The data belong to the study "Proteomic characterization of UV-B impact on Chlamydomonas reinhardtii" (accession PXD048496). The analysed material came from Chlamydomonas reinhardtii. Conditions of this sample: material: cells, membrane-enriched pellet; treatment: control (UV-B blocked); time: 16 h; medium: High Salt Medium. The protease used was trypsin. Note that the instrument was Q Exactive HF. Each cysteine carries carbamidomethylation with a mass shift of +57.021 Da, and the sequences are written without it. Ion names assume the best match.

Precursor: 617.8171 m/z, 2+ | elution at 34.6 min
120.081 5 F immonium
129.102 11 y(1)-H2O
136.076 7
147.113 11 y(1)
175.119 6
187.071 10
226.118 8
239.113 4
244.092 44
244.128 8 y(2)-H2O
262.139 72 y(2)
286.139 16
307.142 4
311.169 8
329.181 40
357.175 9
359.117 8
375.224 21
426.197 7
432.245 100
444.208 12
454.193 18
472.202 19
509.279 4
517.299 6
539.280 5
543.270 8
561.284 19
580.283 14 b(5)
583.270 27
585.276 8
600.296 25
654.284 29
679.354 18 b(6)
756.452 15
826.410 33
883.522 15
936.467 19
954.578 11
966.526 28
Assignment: (+27.99)-GIPHFVFFDK
Estimated probability: 60%